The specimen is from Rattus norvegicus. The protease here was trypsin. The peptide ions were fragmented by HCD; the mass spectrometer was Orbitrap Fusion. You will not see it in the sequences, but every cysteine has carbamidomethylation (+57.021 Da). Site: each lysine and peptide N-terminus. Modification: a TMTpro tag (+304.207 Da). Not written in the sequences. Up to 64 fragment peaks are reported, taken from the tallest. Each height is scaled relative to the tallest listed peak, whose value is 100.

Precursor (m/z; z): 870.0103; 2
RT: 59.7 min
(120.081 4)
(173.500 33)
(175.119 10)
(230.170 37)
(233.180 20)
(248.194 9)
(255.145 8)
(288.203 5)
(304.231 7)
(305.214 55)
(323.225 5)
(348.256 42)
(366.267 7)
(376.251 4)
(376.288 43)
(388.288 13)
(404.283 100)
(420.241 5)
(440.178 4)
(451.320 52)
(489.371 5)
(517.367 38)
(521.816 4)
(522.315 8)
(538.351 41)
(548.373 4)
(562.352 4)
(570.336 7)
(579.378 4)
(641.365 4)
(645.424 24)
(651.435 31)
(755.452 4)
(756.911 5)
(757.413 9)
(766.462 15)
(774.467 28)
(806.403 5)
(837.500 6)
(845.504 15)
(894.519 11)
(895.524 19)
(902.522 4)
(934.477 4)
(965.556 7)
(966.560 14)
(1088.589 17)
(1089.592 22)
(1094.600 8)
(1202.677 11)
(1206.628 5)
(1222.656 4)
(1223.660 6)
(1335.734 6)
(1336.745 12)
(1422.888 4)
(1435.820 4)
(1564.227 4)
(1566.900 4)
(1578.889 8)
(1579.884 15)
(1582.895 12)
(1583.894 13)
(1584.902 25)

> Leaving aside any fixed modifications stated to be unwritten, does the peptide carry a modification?
No, there is none to report.

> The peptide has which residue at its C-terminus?
Lysine (K)

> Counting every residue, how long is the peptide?
The peptide has 11 residues.

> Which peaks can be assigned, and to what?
[(451.320, "y(1) +K"), (538.351, "y(2) +S"), (651.435, "y(3) +I"), (766.462, "y(4) +D"), (837.500, "y(5) +A"), (894.519, "y(6) +G"), (965.556, "y(7) +A"), (1094.600, "y(8) +E"), (1222.656, "y(9) +Q"), (1335.734, "y(10) +L"), (404.283, "b(1) +V"), (517.367, "b(2) +L"), (645.424, "b(3) +Q"), (774.467, "b(4) +E"), (845.504, "b(5) +A"), (902.522, "b(6) +G"), (1088.589, "b(8) +AD"), (376.288, "a(1)"), (489.371, "a(2)"), (305.214, "intact tag"), (1089.592, "b(8) M+1")]

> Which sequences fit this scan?
VLQEAGADISK
Estimated confidence: 0.99

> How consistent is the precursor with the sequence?
Theoretical m/z 870.0134; mass error -3.5 ppm.

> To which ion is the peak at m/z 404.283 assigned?
The ion b(1) gives the peak at m/z 404.283; it corresponds to the first residue (V), charge 1+.

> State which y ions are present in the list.
y1, y2, y3, y4, y5, y6, y7, y8, y9 and y10.

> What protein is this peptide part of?
N-acetyltaurine hydrolase (Pter, Q63530), residues 215 to 225.